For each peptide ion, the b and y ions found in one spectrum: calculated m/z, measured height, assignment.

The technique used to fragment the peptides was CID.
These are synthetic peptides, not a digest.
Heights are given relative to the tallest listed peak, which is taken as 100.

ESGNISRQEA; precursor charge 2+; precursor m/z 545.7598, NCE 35
217.082/2 [b2]
219.098/4 [y2]
347.156/8 [y3]
352.190/4 [y6++]
372.685/4 [b7++]
388.146/4 [b4]
409.212/1 [y7++]
436.715/3 [b8++]
437.723/3 [y8++]
501.230/74 [b5]
503.257/23 [y4]
590.289/100 [y5]
703.373/13 [y6]
744.363/7 [b7]
872.422/3 [b8]
874.438/3 [y8]

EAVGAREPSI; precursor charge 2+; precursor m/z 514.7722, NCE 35
201.087/18 [b2]
219.134/8 [y2]
300.155/16 [b3]
301.169/1 [y5++]
316.187/46 [y3]
357.177/3 [b4]
365.198/39 [y7++]
405.709/6 [b8++]
414.732/81 [y8++]
428.214/7 [b5]
445.229/19 [y4]
449.225/20 [b9++]
450.251/7 [y9++]
584.315/8 [b6]
601.330/77 [y5]
672.367/24 [y6]
713.358/19 [b7]
729.389/100 [y7]
810.410/2 [b8]
828.457/19 [y8]
897.442/6 [b9]

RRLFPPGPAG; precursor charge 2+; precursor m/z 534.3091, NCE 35
244.129/4 [y3]
301.151/1 [y4]
313.210/6 [b2]
384.237/3 [b6++]
398.203/8 [y5]
412.748/4 [b7++]
426.294/16 [b3]
456.259/5 [y9++]
461.275/100 [b8++]
495.256/25 [y6]
496.793/8 [b9++]
573.362/6 [b4]
642.325/78 [y7]
670.415/1 [b5]
755.409/7 [y8]
824.489/4 [b7]
911.510/3 [y9]

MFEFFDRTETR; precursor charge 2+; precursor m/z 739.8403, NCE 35
276.167/59 [y2]
279.116/7 [b2]
331.683/24 [y5++]
405.209/2 [y3]
408.159/13 [b3]
462.730/3 [y7++]
506.257/16 [y4]
536.265/42 [y8++]
555.227/4 [b4]
600.786/4 [y9++]
602.261/4 [b9++]
652.784/1 [b10++]
662.358/43 [y5]
674.320/6 [y10++]
702.296/2 [b5]
817.323/12 [b6]
973.424/6 [b7]
1074.471/4 [b8]
1203.514/100 [b9]
1304.562/8 [b10]

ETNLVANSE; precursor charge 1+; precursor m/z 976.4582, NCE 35
345.140/3 [b3]
420.173/2 [y4]
458.225/16 [b4]
519.241/26 [y5]
557.293/100 [b5]
628.330/61 [b6]
632.325/6 [y6]
742.373/78 [b7]
746.368/14 [y7]
829.405/100 [b8]
847.416/5 [y8]

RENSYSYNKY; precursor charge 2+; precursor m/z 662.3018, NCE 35
286.151/3 [b2]
310.176/15 [y2]
400.194/5 [b3]
424.219/8 [y3]
487.226/10 [b4]
507.717/2 [b8++]
571.765/5 [b9++]
587.282/7 [y4]
650.289/45 [b5]
674.314/5 [y5]
737.321/62 [b6]
837.378/2 [y6]
900.385/100 [b7]
924.410/1 [y7]
1014.428/99 [b8]
1038.453/2 [y8]
1142.522/14 [b9]

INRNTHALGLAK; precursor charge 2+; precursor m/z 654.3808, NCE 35
218.150/9 [y2]
331.234/6 [y3]
355.221/6 [y7++]
368.696/6 [b6++]
384.235/6 [b3]
388.255/26 [y4]
404.215/17 [b7++]
405.745/9 [y8++]
460.757/17 [b8++]
489.267/100 [b9++]
498.278/9 [b4]
501.340/23 [y5]
540.817/14 [y10++]
545.809/80 [b10++]
572.377/40 [y6]
581.328/77 [b11++]
597.839/23 [y11++]
599.326/20 [b5]
709.436/11 [y7]
736.385/26 [b6]
807.422/26 [b7]
810.483/6 [y8]
920.506/34 [b8]
924.526/11 [y9]
977.528/11 [b9]
1090.612/29 [b10]
1161.649/29 [b11]

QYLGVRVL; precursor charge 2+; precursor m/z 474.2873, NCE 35
231.170/4 [y2]
292.129/11 [b2]
328.726/15 [y6++]
387.271/100 [y3]
405.213/9 [b3]
408.740/9 [b7++]
486.340/10 [y4]
543.361/49 [y5]
561.303/3 [b5]
656.445/24 [y6]
717.404/1 [b6]
816.473/3 [b7]

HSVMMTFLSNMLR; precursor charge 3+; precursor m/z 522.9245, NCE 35
175.119/10 [y1]
288.203/19 [y2]
310.663/6 [y5++]
344.151/9 [b6++]
367.205/25 [y6++]
417.685/35 [b7++]
419.243/18 [y3]
440.739/21 [y7++]
455.207/9 [b4]
474.228/85 [b8++]
491.263/9 [y8++]
533.286/32 [y4]
556.783/3 [y9++]
574.765/6 [b10++]
586.248/12 [b5]
620.318/100 [y5]
622.303/3 [y10++]
640.285/46 [b11++]
671.838/4 [y11++]
687.295/24 [b6]
696.827/54 [b12++]
715.354/7 [y12++]
733.403/31 [y6]
834.364/51 [b7]
880.471/6 [y7]
947.448/4 [b8]

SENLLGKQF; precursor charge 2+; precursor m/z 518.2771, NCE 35
166.086/25 [y1]
217.082/14 [b2]
294.145/16 [y2]
331.125/16 [b3]
371.708/1 [b7++]
410.240/5 [y7++]
422.240/18 [y3]
435.738/40 [b8++]
444.209/43 [b4]
479.261/100 [y4]
557.293/53 [b5]
592.345/68 [y5]
614.314/8 [b6]
705.429/10 [y6]
742.409/29 [b7]
819.472/26 [y7]
870.468/76 [b8]